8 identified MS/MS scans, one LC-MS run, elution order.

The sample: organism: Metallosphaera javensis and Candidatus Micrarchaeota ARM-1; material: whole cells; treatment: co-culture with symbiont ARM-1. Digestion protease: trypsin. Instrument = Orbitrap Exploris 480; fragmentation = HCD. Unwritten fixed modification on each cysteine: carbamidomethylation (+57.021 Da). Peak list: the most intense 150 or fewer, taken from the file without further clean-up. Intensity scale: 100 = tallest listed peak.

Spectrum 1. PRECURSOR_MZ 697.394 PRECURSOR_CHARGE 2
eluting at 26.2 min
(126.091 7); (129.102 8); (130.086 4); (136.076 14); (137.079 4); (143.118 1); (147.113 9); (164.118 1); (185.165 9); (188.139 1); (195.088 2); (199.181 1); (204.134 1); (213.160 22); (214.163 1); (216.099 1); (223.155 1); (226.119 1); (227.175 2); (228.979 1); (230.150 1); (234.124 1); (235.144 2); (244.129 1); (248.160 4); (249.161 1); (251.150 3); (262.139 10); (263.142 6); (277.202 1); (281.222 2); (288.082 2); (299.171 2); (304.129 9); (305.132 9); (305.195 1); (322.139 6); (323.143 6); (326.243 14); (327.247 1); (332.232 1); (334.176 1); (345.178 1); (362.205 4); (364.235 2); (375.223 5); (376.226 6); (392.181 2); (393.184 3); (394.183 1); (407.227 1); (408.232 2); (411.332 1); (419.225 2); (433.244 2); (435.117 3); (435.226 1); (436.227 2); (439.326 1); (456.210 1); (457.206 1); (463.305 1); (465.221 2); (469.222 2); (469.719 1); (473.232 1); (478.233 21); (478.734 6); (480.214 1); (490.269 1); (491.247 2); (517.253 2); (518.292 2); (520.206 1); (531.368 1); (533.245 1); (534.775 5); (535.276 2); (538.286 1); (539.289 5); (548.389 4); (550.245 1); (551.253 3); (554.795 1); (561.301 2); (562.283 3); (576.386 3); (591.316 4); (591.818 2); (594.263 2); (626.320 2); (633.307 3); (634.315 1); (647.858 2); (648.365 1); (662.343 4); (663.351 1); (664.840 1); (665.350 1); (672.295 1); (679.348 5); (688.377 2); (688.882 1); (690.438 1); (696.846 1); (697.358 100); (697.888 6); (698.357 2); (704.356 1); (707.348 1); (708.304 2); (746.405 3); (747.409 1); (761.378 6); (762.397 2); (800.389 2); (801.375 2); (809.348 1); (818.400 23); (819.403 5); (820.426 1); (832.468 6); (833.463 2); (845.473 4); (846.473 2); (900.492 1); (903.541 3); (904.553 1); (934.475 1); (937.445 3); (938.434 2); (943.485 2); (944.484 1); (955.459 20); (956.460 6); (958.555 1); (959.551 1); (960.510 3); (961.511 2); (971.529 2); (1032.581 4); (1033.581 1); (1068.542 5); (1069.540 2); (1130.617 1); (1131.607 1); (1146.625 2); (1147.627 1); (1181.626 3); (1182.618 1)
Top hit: VLLLHGGAAAENTK, 0.99
Modifications: none | Theoretical neutral mass: 1392.7725 Da | Share of listed intensity explained: 43% | Bond coverage: 12 of 13 | Measured neutral mass: 1392.773 Da
Ions assigned:
129.10 → y(1)-H2O
130.09 → y(1)-NH3
147.11 → y(1)
185.17 → a(2)
195.09 → int. HG
199.18 → int. LL-CO
213.16 → b(2)
214.16 → b(2) isotope
216.10 → int. NT
223.16 → int. LH-CO
227.18 → int. LL
230.15 → y(2)-H2O
248.16 → y(2)
249.16 → y(2) isotope
251.15 → int. LH
326.24 → b(3)
327.25 → b(3) isotope
345.18 → y(3)-NH3
362.21 → y(3)
364.24 → int. LLH
411.33 → a(4)
439.33 → b(4)
469.22 → y(10)-H2O^2+
473.23 → y(4)-H2O
478.23 → y(10)^2+
478.73 → y(10)^2+ isotope
491.25 → y(4)
534.78 → y(11)^2+
535.28 → y(11)^2+ isotope
548.39 → a(5)
562.28 → y(5)
576.39 → b(5)
591.32 → y(12)^2+
591.82 → y(12)^2+ isotope
647.86 → y(13)^2+
648.37 → y(13)^2+ isotope
704.36 → y(7)
761.38 → y(8)
800.39 → y(9)-H2O
801.38 → y(9)-NH3
818.40 → y(9)
819.40 → y(9) isotope
903.54 → b(10)
937.45 → y(10)-H2O
938.43 → y(10)-NH3
955.46 → y(10)
956.46 → y(10) isotope
1032.58 → b(11)
1033.58 → b(11) isotope
1068.54 → y(11)
1069.54 → y(11) isotope
1146.63 → b(12)
1147.63 → b(12) isotope
1181.63 → y(12)

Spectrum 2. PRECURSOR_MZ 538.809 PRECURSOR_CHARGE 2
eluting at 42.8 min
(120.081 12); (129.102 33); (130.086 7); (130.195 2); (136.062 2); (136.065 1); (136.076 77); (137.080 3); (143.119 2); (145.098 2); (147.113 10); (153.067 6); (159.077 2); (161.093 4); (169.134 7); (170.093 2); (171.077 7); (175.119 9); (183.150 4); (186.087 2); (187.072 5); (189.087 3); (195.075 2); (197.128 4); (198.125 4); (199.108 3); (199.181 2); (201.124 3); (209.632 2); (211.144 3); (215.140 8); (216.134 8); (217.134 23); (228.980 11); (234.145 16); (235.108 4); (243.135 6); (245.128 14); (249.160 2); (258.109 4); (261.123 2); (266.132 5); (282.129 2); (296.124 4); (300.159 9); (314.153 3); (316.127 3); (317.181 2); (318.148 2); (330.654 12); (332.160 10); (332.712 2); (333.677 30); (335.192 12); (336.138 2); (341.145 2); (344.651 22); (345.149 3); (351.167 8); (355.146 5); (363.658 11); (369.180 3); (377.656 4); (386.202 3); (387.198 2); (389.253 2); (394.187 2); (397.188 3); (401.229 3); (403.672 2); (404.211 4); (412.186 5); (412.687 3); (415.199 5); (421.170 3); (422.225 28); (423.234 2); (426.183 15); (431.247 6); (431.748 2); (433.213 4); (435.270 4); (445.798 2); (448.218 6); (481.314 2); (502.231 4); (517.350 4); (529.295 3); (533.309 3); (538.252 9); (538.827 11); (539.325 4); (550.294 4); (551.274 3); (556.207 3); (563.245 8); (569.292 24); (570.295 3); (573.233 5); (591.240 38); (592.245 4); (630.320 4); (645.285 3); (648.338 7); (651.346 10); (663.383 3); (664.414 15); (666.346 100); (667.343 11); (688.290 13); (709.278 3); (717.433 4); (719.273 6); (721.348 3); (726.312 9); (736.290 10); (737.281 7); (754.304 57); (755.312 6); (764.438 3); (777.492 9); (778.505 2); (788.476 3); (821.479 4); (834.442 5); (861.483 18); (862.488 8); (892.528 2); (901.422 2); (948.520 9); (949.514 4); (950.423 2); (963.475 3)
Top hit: KSPLTDLFR, 0.90
Modifications: none | Theoretical neutral mass: 1075.6026 Da | Share of listed intensity explained: 9% | Bond coverage: 7 of 8 | Measured neutral mass: 1075.603 Da
Ions assigned:
120.08 → imm(F)
175.12 → y(1)
198.13 → b(2)-H2O
199.11 → b(2)-NH3
216.13 → b(2)
431.25 → y(7)^2+
431.75 → y(7)^2+ isotope
435.27 → y(3)
550.29 → y(4)
651.35 → y(5)
764.44 → y(6)
861.48 → y(7)
862.49 → y(7) isotope
948.52 → y(8)

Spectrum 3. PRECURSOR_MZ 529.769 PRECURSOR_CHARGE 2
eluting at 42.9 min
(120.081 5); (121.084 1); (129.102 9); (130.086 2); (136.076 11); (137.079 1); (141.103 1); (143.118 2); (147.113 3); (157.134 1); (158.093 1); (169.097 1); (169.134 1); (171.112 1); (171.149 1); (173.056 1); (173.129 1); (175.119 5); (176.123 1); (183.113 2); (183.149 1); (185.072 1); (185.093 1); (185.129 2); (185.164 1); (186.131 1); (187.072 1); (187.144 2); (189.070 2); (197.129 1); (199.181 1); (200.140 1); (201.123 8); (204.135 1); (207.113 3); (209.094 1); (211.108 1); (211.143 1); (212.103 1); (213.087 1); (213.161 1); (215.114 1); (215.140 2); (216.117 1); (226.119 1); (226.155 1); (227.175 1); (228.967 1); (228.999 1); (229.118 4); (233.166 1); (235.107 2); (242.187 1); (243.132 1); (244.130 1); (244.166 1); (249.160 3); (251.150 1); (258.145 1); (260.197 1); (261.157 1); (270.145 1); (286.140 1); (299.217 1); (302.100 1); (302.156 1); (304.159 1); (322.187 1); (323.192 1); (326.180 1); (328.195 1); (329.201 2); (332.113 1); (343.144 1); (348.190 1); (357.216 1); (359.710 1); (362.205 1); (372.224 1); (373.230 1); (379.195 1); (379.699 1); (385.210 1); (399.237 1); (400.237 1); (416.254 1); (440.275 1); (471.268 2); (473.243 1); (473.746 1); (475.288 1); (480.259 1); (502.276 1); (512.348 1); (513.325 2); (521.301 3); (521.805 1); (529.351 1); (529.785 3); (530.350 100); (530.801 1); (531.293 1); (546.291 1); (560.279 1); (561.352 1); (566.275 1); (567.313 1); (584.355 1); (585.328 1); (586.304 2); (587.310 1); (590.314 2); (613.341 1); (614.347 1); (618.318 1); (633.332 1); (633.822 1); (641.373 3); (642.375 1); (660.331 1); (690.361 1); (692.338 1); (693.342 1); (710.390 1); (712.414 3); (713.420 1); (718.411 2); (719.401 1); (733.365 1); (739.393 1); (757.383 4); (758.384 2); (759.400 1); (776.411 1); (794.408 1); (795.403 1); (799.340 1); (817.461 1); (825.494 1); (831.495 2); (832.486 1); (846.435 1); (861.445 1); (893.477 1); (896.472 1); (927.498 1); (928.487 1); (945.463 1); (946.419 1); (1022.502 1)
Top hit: MGLPNLEER, 0.90
Modifications: none | Theoretical neutral mass: 1057.5226 Da | Share of listed intensity explained: 7% | Bond coverage: 7 of 8 | Measured neutral mass: 1057.523 Da
Ions assigned:
158.09 → y(1)-NH3
175.12 → y(1)
176.12 → y(1) isotope
189.07 → b(2)
302.16 → b(3)
304.16 → y(2)
379.20 → y(6)^2+
379.70 → y(6)^2+ isotope
546.29 → y(4)
660.33 → y(5)
757.38 → y(6)
758.38 → y(6) isotope
927.50 → y(8)

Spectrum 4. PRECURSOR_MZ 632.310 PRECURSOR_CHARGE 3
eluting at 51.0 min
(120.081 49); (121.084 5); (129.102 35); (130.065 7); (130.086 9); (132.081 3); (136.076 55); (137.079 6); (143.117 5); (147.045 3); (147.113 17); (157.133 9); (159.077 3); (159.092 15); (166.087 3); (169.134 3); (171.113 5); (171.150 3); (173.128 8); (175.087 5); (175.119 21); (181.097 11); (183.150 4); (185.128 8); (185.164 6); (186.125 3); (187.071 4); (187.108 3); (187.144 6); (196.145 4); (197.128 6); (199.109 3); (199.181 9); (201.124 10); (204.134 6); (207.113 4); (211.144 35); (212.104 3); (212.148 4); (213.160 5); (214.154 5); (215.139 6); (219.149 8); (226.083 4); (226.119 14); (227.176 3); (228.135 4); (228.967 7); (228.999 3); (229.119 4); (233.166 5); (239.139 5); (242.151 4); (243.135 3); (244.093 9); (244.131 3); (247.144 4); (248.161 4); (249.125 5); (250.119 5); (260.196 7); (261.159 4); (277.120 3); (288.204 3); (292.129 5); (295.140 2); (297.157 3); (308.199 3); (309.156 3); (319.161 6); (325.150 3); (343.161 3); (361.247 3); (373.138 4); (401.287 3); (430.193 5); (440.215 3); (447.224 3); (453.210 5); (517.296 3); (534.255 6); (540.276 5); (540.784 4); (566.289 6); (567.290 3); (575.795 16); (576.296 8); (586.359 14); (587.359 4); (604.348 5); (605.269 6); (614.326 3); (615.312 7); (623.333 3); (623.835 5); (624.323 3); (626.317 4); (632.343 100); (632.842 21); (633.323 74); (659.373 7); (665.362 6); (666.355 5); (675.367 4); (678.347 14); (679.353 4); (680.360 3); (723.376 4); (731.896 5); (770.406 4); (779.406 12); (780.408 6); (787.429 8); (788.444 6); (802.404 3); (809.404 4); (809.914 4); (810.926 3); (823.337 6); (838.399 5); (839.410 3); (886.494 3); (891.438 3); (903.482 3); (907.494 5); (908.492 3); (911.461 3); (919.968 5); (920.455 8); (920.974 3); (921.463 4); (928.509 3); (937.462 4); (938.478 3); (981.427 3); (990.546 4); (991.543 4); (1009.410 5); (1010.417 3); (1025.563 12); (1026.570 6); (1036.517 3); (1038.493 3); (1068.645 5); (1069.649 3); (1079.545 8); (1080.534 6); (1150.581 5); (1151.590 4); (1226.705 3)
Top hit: NYMREEWVQEEILR, 0.99
Modifications: none | Theoretical neutral mass: 1893.9043 Da | Share of listed intensity explained: 14% | Bond coverage: 8 of 13 | Measured neutral mass: 1893.908 Da
Ions assigned:
136.08 → imm(Y)
137.08 → imm(Y) isotope
159.09 → imm(W)
175.12 → y(1)
250.12 → a(2)
288.20 → y(2)
401.29 → y(3)
626.32 → precursor-H2O^3+
659.37 → y(5)
770.41 → y(6)-NH3
787.43 → y(6)
809.40 → y(12)^2+
823.34 → b(6)
886.49 → y(7)
981.43 → a(7)
1009.41 → b(7)
1010.42 → b(7) isotope

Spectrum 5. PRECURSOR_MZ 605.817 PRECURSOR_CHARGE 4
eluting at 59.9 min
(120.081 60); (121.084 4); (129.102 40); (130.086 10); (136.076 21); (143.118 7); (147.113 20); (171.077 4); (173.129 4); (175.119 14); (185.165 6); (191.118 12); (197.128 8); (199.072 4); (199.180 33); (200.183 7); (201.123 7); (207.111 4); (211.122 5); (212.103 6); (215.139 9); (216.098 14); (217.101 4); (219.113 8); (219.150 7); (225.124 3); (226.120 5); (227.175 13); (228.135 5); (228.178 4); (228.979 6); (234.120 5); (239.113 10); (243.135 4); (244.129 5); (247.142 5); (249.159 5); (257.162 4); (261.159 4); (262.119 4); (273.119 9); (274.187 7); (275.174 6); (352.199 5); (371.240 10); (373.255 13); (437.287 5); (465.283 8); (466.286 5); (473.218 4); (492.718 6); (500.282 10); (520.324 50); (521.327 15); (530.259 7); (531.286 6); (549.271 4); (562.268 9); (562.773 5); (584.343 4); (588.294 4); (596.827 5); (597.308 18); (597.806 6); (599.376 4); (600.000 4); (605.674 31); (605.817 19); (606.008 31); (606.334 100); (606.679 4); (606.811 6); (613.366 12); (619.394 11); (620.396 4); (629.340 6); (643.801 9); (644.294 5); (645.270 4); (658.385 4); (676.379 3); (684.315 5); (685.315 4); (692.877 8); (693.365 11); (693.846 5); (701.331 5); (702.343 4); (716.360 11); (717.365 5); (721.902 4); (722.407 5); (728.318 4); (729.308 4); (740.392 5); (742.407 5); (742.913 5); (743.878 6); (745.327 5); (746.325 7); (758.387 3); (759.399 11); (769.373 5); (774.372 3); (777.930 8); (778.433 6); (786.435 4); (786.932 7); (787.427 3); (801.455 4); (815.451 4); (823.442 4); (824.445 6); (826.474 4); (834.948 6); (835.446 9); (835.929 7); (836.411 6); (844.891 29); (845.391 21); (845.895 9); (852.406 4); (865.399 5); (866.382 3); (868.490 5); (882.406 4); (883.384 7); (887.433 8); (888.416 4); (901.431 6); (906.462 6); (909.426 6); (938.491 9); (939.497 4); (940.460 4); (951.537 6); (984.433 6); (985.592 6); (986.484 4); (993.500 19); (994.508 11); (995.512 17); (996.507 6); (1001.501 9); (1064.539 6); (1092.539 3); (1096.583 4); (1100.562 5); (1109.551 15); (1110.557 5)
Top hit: KDIESGQDLHYVTSDLVFVVR, 0.90
Modifications: none | Theoretical neutral mass: 2419.2383 Da | Share of listed intensity explained: 26% | Bond coverage: 10 of 20 | Measured neutral mass: 2419.239 Da
Ions assigned:
120.08 → imm(F)
121.08 → imm(F) isotope
136.08 → imm(Y)
175.12 → y(1)
226.12 → b(2)-H2O
244.13 → b(2)
257.16 → y(2)-NH3
273.12 → int. SGQ
274.19 → y(2)
373.26 → y(3)
520.32 → y(4)
521.33 → y(4) isotope
562.27 → b(10)^2+
562.77 → b(10)^2+ isotope
605.82 → precursor^4+
619.39 → y(5)
620.40 → y(5) isotope
643.80 → b(11)^2+
716.36 → b(19)^3+
844.89 → b(15)^2+
845.39 → b(15)^2+ isotope
845.90 → b(15)^2+ 2nd isotope
901.43 → b(16)^2+
986.48 → b(9)

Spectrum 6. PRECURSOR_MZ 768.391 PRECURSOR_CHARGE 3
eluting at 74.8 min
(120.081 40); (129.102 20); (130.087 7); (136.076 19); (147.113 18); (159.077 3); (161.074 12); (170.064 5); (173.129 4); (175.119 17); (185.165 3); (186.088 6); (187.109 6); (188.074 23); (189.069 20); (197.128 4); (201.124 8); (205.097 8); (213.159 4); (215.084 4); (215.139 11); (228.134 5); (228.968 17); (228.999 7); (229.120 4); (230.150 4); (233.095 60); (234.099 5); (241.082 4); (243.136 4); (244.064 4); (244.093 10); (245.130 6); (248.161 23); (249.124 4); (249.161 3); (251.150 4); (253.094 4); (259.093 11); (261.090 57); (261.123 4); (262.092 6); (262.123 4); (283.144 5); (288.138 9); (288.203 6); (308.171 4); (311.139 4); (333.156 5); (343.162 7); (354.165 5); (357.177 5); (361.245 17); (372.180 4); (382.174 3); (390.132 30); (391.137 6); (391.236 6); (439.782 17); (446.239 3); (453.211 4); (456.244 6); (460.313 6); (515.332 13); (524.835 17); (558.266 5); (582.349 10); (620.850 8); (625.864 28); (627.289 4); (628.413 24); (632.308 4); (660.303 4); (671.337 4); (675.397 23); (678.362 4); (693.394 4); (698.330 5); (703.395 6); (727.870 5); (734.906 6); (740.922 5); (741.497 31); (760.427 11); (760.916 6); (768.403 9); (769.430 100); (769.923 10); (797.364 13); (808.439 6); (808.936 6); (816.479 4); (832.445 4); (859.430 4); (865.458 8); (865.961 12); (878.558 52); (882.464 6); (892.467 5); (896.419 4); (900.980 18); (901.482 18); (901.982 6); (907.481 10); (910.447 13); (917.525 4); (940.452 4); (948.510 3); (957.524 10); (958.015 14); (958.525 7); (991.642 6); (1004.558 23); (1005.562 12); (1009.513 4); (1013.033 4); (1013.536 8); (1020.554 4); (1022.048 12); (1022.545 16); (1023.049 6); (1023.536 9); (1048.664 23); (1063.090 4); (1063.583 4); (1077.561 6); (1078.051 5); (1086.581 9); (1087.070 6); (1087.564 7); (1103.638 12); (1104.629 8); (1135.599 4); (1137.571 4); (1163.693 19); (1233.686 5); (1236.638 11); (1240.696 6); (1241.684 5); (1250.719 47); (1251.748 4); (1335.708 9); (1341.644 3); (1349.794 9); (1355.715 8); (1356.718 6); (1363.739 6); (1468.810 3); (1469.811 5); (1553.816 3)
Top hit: MEELANFLDHVSTLNEVLTK, 0.99
Modifications: none | Theoretical neutral mass: 2302.1515 Da | Share of listed intensity explained: 37% | Bond coverage: 17 of 19 | Measured neutral mass: 2302.151 Da
Ions assigned:
120.08 → imm(F)
129.10 → y(1)-H2O
130.09 → y(1)-NH3
147.11 → y(1)
230.15 → y(2)-H2O
233.10 → a(2)
234.10 → a(2) isotope
248.16 → y(2)
261.09 → b(2)
262.09 → b(2) isotope
333.16 → int. ANF
343.16 → int. NEV
354.17 → int. EEL-H2O
357.18 → int. LNE
361.25 → y(3)
372.18 → int. EEL
390.13 → b(3)
391.14 → b(3) isotope
446.24 → int. LANF
456.24 → int. LNEV
460.31 → y(4)
620.85 → y(11)^2+
678.36 → y(12)^2+
703.40 → y(6)
734.91 → y(13)^2+
808.44 → y(14)^2+
808.94 → y(14)^2+ isotope
816.48 → y(7)
865.46 → y(15)^2+
865.96 → y(15)^2+ isotope
892.47 → y(16)-NH3^2+
900.98 → y(16)^2+
901.48 → y(16)^2+ isotope
901.98 → y(16)^2+ 2nd isotope
917.53 → y(8)
948.51 → y(17)-H2O^2+
957.52 → y(17)^2+
1004.56 → y(9)
1005.56 → y(9) isotope
1013.03 → y(18)-H2O^2+
1013.54 → y(18)-NH3^2+
1022.05 → y(18)^2+
1022.55 → y(18)^2+ isotope
1023.05 → y(18)^2+ 2nd isotope
1077.56 → y(19)-H2O^2+
1103.64 → y(10)
1240.70 → y(11)
1355.72 → y(12)
1356.72 → y(12) isotope
1468.81 → y(13)
1469.81 → y(13) isotope

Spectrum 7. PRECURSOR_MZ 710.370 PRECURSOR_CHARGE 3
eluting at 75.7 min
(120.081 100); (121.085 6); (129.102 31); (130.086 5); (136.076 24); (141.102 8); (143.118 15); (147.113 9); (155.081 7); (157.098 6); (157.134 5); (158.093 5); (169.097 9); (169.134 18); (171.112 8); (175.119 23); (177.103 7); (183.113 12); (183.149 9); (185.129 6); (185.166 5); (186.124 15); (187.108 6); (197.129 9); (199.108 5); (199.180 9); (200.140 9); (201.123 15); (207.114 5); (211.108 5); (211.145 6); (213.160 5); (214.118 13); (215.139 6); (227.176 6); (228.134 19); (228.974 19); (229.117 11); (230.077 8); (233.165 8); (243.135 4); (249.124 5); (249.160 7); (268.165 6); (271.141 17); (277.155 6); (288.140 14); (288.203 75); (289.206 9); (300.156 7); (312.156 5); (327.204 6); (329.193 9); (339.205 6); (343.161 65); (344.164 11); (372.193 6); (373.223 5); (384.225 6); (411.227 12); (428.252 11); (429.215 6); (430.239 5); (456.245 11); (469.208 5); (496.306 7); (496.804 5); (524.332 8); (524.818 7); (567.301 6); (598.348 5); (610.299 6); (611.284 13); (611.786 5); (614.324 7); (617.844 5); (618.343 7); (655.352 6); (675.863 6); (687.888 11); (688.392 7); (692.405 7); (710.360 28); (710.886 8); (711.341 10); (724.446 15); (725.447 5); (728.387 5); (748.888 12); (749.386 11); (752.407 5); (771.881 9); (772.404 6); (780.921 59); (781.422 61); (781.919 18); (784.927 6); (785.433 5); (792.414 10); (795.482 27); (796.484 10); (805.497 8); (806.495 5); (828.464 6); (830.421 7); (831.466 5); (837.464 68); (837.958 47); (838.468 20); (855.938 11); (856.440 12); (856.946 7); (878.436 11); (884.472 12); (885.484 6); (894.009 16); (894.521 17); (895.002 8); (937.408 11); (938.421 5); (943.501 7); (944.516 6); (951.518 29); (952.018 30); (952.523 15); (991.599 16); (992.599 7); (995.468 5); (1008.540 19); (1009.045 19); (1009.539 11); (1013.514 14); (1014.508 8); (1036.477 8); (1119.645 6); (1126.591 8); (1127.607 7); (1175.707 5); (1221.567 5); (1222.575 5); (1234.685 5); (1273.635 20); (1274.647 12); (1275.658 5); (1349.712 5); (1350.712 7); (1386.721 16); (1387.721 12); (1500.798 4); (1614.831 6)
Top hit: ASFVDIFDDGEKLQLYLR, 0.90
Modifications: none | Theoretical neutral mass: 2128.0841 Da | Share of listed intensity explained: 19% | Bond coverage: 8 of 17 | Measured neutral mass: 2128.088 Da
Ions assigned:
120.08 → imm(F)
121.09 → imm(F) isotope
136.08 → imm(Y)
158.09 → y(1)-NH3
175.12 → y(1)
288.14 → b(3)-H2O
288.20 → y(2)
289.21 → y(2) isotope
428.25 → int. GEKL
617.84 → y(10)^2+
618.34 → y(10)^2+ isotope
692.41 → y(5)
748.89 → y(12)^2+
749.39 → y(12)^2+ isotope
805.50 → y(6)
806.50 → y(6) isotope
1119.65 → y(9)
1234.69 → y(10)
1349.71 → y(11)
1350.71 → y(11) isotope

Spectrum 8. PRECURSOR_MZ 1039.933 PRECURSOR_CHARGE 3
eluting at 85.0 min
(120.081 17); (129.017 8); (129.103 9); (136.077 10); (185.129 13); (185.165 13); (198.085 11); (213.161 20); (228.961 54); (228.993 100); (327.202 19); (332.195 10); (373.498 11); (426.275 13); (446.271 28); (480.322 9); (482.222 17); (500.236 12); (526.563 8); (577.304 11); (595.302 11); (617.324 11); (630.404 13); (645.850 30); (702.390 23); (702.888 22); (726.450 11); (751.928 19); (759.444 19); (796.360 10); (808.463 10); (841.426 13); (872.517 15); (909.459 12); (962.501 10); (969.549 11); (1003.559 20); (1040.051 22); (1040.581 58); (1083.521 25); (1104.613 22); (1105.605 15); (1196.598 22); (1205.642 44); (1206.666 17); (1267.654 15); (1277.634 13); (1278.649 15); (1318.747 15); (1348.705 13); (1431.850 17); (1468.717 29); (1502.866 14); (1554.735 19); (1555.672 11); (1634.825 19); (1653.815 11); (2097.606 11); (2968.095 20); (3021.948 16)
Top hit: IVSQYWFPAVVLVIALLTTMIEALSLAR, 0.90
Modifications: none | Theoretical neutral mass: 3116.7712 Da | Share of listed intensity explained: 27% | Bond coverage: 12 of 27 | Measured neutral mass: 3116.777 Da
Ions assigned:
120.08 → imm(F)
136.08 → imm(Y)
185.17 → a(2)
213.16 → b(2)
446.27 → y(4)
480.32 → int. PAVVL
630.40 → y(6)
751.93 → y(14)^2+
759.44 → y(7)
808.46 → y(15)^2+
872.52 → y(8)
1003.56 → y(9)
1104.61 → y(10)
1205.64 → y(11)
1318.75 → y(12)
1431.85 → y(13)
1502.87 → b(13)